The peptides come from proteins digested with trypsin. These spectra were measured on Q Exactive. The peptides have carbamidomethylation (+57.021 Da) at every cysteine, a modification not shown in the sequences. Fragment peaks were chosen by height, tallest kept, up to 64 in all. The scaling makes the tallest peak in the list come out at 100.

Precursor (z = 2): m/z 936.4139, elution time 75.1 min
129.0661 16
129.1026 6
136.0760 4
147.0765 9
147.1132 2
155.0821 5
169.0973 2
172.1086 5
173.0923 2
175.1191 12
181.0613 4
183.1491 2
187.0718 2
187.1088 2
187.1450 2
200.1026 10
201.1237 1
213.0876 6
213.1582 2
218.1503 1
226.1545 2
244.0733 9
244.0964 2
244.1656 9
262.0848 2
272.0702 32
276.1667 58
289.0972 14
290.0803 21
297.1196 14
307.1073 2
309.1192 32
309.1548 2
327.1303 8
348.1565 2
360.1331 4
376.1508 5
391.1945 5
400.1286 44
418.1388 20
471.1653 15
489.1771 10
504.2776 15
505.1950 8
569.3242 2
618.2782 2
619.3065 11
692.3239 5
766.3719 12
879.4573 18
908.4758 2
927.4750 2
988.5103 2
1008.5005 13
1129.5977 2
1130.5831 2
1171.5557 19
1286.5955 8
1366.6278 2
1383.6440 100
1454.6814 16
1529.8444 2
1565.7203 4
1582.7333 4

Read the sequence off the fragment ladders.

The 2+ precursor at m/z 936.4139 corresponds to a neutral mass of 1870.813 Da.

y series, read from the C-terminus, beginning at water plus a proton (19.018):
y1 175.1191: +156.1013 = R
y2 276.1667: +101.0476 = T
y3 391.1945: +115.0278 = D
y4 504.2776: +113.0831 = L/I
y5 619.3065: +115.0289 = D
y6 766.3719: +147.0654 = F
y7 879.4573: +113.0854 = L/I
y8 1008.5005: +129.0432 = E
y9 1171.5557: +163.0552 = Y
y10 1286.5955: +115.0398 = D
y11 1383.6440: +97.0485 = P
y12 1454.6814: +71.0374 = A
y13 1582.7333: +128.0519 = Q
The gap from the last y ion to the whole peptide (MH+) is 289.09, which corresponds to a mass that would fit C(+57.02) + E

The b series goes from the N-terminus, and its starting value is a proton (1.007):
b2 290.0803: +289.0730 = a mass that would fit C(+57.02) + E
b3 418.1388: +128.0585 = Q
b4 489.1771: +71.0383 = A

Partial sequence: [289.0730 Da]QAPDYELFDLDTR. Any L could be I.

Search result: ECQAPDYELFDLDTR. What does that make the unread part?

EC(cam) weighs 289.073, for the gap of 289.0730.
The whole peptide comes to 1870.804 Da, against 1870.813 measured.

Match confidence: 99%
Matched peaks:
imm. Y 136.0760
internal AP 169.0973
internal QA-CO 172.1086
y1 175.1191
internal QA 200.1026
internal PD 213.0876
a2 262.0848
b2-H2O 272.0702
y2 276.1667
internal CQ 289.0972
b2 290.0803
internal CQA 360.1331
internal PDY 376.1508
y3 391.1945
b3-H2O 400.1286
b3 418.1388
b4-H2O 471.1653
b4 489.1771
y4 504.2776
internal PDYE 505.1950
internal PDYEL 618.2782
y5 619.3065
y11++ 692.3239
y6 766.3719
y7 879.4573
y8 1008.5005
y9 1171.5557
y10 1286.5955
y11-NH3 1366.6278
y11 1383.6440
y12 1454.6814
y13-NH3 1565.7203
y13 1582.7333